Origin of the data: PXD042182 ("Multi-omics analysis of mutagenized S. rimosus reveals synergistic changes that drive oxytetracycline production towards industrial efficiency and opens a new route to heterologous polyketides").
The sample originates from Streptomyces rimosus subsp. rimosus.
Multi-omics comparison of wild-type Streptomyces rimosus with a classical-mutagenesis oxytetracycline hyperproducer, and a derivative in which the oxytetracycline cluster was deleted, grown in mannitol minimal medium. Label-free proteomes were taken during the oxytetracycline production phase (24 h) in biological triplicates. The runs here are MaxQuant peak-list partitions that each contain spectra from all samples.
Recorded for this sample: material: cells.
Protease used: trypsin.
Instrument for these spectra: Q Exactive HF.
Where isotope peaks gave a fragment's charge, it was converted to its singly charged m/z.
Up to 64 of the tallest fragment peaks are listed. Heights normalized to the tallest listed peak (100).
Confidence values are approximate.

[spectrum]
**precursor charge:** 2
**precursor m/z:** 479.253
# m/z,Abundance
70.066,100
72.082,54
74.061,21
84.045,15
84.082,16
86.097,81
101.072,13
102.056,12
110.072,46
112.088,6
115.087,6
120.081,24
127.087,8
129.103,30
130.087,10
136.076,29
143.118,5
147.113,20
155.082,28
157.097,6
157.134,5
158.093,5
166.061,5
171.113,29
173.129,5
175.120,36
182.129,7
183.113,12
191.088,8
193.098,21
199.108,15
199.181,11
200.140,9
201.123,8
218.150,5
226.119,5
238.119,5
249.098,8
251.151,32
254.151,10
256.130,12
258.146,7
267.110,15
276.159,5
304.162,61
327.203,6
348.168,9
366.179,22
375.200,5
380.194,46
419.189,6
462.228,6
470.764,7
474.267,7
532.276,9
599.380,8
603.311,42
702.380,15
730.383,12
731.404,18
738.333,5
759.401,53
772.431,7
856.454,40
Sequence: TPGVALDER 0.99
Molecular formula: C40H68N12O15
Matched intensity: 59%
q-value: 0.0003
From protein: Phosphoserine phosphatase 1 (pspA7, A0ABY3ZAD1)
Species: Streptomyces rimosus
Matched peaks:
| m/z | ion |
|---|---|
| 70.066 | Imm-P |
| 72.082 | Imm-V |
| 74.061 | a1 |
| 84.045 | Imm-E-18 |
| 86.097 | Imm-L/I |
| 102.056 | Imm-E |
| 112.088 | Imm-R-17 |
| 127.087 | PG-28 internal |
| 129.103 | GV-28 internal |
| 155.082 | PG internal |
| 157.097 | GV internal |
| 158.093 | y1-17 |
| 171.113 | a2 |
| 175.120 | y1 |
| 199.108 | b2 |
| 238.119 | b3-18 |
| 254.151 | PGV internal |
| 256.130 | b3 |
| 304.162 | y2 |
| 419.189 | y3 |
| 532.276 | y4 |
| 603.311 | y5 |
| 702.380 | y6 |
| 759.401 | y7 |
| 856.454 | y8 |